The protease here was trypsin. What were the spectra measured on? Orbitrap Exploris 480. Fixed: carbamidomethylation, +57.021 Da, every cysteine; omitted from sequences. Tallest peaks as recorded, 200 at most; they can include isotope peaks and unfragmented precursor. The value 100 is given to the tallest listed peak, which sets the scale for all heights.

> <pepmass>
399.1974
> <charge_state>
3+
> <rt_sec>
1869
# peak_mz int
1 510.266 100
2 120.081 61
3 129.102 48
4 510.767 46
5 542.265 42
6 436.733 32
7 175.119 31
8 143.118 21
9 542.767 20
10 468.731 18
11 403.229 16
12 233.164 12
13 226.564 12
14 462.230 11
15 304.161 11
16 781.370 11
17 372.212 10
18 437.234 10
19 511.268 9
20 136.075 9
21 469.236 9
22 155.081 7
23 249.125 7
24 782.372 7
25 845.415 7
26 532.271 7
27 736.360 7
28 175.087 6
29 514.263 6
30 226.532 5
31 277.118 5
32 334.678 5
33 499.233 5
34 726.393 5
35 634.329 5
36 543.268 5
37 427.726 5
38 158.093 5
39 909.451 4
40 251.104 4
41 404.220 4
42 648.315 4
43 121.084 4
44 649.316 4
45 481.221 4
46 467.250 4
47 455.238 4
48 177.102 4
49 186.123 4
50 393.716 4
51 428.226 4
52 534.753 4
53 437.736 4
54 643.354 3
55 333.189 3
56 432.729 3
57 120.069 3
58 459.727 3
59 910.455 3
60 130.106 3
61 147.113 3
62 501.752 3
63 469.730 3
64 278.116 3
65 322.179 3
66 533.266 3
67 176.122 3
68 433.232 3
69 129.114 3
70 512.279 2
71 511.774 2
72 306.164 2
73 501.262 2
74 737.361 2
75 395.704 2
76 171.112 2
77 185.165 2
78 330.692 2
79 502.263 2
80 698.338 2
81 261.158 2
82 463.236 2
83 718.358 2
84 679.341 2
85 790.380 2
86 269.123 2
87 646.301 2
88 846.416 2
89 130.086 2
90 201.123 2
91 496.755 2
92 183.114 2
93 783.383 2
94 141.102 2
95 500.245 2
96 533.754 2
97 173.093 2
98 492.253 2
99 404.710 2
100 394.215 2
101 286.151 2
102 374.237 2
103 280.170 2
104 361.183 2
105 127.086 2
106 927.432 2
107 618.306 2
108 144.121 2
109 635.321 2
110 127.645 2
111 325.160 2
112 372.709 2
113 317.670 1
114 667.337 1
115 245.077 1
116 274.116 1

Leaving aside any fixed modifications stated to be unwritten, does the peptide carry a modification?
No modification to report.

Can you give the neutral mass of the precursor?
The m/z less the proton mass (1.00728), all multiplied by 3, is 1194.570 Da.

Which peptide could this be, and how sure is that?
1. EAMKGFEVER	99%

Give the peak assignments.
- 120.081: imm F
- 121.084: imm F 13C
- 129.114: imm R
- 158.093: y1-NH3
- 173.093: a2
- 175.119: y1
- 176.122: y1 13C
- 286.151: y2-H2O
- 304.161: y2
- 333.189: internal-KGF
- 403.229: y3
- 432.729: y7^2
- 433.232: y7^2 13C
- 462.230: internal-KGFE
- 463.236: internal-KGFE 13C
- 499.233: b5-H2O
- 514.263: y4-H2O
- 532.271: y4
- 646.301: b6-H2O
- 679.341: y5
- 736.360: y6
- 737.361: y6 13C

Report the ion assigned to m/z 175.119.
The signal at m/z 175.119 is annotated y1: the last residue (R), charge 1+.

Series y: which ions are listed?
y1, y2, y3, y4, y5, y6 and y7.